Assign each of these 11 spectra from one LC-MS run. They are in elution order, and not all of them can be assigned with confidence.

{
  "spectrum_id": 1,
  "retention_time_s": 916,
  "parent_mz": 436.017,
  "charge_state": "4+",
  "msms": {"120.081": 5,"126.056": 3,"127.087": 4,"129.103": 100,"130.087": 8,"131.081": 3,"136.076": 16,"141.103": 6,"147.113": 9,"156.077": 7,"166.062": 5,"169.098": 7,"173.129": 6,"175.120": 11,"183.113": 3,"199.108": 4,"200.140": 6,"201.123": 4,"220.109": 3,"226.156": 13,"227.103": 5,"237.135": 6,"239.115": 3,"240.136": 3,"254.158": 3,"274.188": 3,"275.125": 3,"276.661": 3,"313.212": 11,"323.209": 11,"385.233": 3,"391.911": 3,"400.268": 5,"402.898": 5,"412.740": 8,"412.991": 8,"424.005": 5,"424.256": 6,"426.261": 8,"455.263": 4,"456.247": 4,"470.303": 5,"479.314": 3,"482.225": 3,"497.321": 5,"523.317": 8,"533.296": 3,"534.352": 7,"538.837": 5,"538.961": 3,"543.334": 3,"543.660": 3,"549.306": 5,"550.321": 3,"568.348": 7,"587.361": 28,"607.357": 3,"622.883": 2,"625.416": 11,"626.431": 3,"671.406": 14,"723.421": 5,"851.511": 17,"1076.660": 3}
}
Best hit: LSAKPAPPKPEPKPRK (95%)
PTMs: none; Theoretical neutral mass: 1740.0410 Da; Bond coverage: 10 of 15; Taxon: Homo sapiens; Neutral mass: 1740.039 Da
Fragment annotation:
y1-H2O	129.103
y1-NH3	130.087
y1	147.113
a2	173.129
b2-H2O	183.113
b2	201.123
y5^2+	313.212
int(PPK)	323.209
y10^3+	391.911
y3	400.268
y7^2+	426.261
int(PKPR)	479.314
y9^2+	538.837
y15^3+	543.334
int(PPKPE)	549.306
b11-NH3^2+	550.321
b6	568.348
y10^2+	587.361
b12^2+	607.357
y11^2+	622.883
y5	625.416
b13^2+	671.406
y7	851.511
y9	1076.660

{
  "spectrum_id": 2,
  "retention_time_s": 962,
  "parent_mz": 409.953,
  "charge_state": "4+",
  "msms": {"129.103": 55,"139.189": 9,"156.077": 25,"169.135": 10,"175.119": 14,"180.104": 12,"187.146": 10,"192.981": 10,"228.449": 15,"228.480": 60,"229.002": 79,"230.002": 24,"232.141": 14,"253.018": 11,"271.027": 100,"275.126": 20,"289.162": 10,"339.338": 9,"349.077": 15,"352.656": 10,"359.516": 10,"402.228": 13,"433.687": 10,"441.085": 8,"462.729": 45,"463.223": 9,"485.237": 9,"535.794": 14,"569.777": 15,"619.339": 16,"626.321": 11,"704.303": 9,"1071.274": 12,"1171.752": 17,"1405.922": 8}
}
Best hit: no reliable match
Neutral mass: 1635.783 Da

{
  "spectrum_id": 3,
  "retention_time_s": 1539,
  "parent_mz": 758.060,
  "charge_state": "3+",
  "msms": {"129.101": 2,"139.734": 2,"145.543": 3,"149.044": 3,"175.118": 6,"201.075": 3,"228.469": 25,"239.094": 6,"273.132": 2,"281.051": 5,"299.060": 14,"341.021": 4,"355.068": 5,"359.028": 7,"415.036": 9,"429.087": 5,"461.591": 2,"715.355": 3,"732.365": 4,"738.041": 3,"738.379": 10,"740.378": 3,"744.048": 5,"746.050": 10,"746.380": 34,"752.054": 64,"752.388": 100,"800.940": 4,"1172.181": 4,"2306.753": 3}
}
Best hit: unassigned
Neutral mass: 2271.158 Da

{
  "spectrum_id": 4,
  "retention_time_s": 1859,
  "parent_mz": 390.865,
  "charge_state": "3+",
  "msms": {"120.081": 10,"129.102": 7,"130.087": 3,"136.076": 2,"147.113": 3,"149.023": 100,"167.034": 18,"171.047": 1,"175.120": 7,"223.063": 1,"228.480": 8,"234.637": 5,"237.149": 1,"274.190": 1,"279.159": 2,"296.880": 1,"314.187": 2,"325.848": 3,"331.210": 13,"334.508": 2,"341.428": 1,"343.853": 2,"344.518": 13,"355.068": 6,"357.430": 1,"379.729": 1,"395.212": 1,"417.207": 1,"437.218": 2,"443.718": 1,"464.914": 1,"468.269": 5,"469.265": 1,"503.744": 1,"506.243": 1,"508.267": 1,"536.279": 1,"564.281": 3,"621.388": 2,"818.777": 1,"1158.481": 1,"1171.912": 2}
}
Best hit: no reliable match
Neutral mass: 1169.573 Da

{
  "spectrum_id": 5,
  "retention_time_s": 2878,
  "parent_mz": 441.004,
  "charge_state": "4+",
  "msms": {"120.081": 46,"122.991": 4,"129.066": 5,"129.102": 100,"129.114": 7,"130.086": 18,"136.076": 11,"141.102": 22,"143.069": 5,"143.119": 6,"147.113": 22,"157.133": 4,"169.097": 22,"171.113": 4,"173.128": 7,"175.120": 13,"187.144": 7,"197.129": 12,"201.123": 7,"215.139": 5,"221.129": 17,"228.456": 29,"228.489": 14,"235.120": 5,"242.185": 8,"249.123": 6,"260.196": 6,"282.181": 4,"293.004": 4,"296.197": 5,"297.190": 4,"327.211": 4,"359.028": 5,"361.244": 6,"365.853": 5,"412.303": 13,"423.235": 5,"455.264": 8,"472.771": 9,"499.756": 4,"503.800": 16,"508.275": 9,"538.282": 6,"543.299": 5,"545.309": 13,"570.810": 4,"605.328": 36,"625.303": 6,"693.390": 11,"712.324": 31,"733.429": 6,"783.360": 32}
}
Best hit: no peptide assigned
Neutral mass: 1759.987 Da

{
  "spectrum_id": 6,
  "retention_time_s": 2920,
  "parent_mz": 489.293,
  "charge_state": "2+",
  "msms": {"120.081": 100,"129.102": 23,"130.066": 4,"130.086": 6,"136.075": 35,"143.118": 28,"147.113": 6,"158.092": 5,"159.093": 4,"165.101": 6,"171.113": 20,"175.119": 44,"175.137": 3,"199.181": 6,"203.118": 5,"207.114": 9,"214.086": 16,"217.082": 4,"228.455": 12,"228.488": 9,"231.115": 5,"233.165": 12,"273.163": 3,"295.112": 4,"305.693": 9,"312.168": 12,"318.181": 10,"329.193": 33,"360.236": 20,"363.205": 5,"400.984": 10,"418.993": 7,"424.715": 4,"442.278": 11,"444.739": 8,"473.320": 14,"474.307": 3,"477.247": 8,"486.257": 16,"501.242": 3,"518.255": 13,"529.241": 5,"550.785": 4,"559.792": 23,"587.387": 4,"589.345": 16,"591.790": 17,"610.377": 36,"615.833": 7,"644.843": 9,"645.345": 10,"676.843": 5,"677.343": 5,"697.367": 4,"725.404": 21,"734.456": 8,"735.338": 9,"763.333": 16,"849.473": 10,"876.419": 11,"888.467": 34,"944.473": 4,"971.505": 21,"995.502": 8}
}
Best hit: KDFISVLR (90%)
PTMs: none; Theoretical neutral mass: 976.5706 Da; Bond coverage: 4 of 7; Taxon: Homo sapiens; Neutral mass: 976.571 Da
Fragment annotation:
immonium F	120.081
y1-NH3	158.092
y1	175.119
a3	363.205
y4	474.307
y5	587.387
y6	734.456

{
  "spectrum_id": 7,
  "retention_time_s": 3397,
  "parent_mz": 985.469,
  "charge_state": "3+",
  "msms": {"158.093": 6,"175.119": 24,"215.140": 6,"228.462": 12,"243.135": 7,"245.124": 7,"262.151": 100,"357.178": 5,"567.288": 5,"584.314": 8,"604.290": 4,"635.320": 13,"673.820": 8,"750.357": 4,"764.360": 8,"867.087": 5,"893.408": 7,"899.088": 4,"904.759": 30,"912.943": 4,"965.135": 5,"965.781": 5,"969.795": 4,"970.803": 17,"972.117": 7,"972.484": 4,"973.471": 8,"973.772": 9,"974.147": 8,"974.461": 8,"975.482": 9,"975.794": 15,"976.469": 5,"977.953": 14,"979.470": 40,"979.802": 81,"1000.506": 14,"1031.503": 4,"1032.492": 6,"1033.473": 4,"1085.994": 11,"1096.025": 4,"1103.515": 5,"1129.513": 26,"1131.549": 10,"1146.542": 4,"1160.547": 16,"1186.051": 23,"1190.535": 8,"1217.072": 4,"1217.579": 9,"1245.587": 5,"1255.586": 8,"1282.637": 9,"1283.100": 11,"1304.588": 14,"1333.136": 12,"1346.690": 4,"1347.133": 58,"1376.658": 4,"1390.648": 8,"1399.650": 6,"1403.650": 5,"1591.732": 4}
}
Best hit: LENARLSSEMNTSTVNSAREELMESR (99%)
PTMs: none; Theoretical neutral mass: 2953.3869 Da; Bond coverage: 15 of 25; Taxon: Homo sapiens; Neutral mass: 2953.385 Da
Fragment annotation:
y1-NH3	158.093
y1	175.119
a2	215.140
b2	243.135
y2-NH3	245.124
y2	262.151
b3	357.178
b5-NH3	567.288
b5	584.314
y10^2+	604.290
y5	635.320
b12^2+	673.820
y6	764.360
y7	893.408
y24^3+	904.759
y17^2+	977.953
p-H2O^3+	979.470
p-NH3^3+	979.802
b9	1000.506
b19^2+	1031.503
y8-NH3	1032.492
y18-H2O^2+	1033.473
y19^2+	1085.994
b20^2+	1096.025
y9-NH3	1103.515
y20^2+	1129.513
b10	1131.549
b21^2+	1160.547
y21^2+	1186.051
y10-NH3	1190.535
b11	1245.587
y22-NH3^2+	1255.586
y11-NH3	1304.588
b24^2+	1347.133
b25^2+	1390.648
y12-NH3	1403.650
y14-NH3	1591.732

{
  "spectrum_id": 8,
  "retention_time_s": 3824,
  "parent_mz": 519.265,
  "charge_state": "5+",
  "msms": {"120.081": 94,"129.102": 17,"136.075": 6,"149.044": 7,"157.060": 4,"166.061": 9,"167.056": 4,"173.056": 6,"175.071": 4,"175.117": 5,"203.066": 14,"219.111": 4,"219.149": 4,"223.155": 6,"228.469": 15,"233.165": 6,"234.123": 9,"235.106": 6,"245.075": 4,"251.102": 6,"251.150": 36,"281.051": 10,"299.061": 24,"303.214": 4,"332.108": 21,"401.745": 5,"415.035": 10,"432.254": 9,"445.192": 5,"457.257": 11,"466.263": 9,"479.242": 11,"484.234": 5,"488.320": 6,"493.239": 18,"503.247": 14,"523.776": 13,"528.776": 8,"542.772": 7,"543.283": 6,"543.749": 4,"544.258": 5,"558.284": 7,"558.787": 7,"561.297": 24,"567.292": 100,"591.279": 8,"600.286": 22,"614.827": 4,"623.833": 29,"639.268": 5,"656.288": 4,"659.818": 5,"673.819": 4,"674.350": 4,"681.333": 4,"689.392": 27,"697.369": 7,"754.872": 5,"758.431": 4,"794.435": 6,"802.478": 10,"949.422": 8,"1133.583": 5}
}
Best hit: unknown
Neutral mass: 2591.289 Da

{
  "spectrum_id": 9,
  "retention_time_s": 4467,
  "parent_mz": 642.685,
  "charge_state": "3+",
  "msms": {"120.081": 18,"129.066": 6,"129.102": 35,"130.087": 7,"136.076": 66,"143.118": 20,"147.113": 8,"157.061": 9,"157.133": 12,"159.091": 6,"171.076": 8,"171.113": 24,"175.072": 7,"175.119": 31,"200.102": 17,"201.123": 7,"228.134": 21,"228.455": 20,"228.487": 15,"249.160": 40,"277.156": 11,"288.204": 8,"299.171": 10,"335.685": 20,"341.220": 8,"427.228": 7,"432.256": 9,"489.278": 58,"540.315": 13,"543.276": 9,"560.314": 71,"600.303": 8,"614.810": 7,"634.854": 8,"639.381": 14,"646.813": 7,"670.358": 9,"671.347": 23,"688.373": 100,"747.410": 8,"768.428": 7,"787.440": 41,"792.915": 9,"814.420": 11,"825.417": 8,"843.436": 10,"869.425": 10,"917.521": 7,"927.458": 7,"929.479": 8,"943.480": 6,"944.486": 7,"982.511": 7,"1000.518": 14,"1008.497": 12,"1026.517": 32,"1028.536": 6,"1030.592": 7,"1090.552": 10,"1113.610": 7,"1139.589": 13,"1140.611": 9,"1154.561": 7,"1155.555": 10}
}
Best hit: not identified
Neutral mass: 1925.033 Da

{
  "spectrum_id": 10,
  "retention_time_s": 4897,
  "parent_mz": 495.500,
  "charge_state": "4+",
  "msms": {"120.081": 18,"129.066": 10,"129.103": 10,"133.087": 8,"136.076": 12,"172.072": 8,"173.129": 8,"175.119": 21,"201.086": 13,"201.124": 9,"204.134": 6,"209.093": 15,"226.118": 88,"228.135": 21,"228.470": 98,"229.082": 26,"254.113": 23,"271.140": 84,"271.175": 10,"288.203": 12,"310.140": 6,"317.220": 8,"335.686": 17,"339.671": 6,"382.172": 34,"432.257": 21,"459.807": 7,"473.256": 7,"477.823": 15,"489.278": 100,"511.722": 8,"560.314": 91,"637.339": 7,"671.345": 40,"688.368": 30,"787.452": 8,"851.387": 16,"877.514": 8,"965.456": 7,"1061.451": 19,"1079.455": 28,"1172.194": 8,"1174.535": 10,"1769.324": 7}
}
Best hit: unassigned
Neutral mass: 1977.971 Da

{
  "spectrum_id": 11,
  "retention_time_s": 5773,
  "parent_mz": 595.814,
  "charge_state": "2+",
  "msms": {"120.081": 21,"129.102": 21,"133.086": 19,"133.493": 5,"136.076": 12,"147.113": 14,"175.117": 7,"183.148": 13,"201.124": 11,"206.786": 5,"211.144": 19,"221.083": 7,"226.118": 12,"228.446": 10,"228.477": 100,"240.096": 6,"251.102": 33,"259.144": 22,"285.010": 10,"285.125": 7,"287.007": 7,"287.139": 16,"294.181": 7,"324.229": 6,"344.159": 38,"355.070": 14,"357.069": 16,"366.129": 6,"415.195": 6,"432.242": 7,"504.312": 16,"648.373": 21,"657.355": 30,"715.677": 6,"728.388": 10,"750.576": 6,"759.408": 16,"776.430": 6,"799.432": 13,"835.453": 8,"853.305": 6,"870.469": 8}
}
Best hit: unidentified
Neutral mass: 1189.613 Da

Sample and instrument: Species of origin: Homo sapiens. Sample details: strain: HEK-293T; material: nuclear extract; extract: mNeonGreen-Trap immunoprecipitation. Protease: trypsin. The spectra come from Orbitrap Exploris 480, and fragmentation was by HCD.